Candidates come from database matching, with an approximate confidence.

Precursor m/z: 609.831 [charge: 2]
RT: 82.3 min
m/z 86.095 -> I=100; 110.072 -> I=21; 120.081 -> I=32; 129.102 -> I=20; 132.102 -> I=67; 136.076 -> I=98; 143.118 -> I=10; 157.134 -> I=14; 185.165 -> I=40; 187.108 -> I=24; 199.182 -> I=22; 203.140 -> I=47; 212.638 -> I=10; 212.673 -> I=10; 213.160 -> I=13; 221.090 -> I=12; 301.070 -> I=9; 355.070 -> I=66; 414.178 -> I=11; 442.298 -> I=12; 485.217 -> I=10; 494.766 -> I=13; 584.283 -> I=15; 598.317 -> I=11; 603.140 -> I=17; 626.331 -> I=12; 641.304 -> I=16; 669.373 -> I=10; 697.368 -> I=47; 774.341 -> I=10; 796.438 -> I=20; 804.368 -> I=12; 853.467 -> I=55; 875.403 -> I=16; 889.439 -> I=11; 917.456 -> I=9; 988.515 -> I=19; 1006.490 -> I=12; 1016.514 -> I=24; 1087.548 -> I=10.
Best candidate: VLFEHAVGYAL - 0.99
Modified residues: none | Molecular formula: C59H87N13O15 | Matched intensity: 56% | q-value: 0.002 | Species: Homo sapiens | Observed mass: 1217.647 Da
Interpreted peaks: 86.095 is imm(L/I); 110.072 is imm(H); 120.081 is imm(F); 132.102 is y_1; 136.076 is imm(Y); 185.165 is a_2; 203.140 is y_2; 213.160 is b_2; 414.178 is int(FEH); 485.217 is int(FEHA); 626.331 is b_5; 669.373 is a_6; 697.368 is b_6; 796.438 is b_7; 1016.514 is b_9

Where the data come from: Organism: Homo sapiens. The sample: extract: MHC class I immunoprecipitated peptides. The experiment did not involve protease digestion of the sample. Note that the instrument was orbitrap.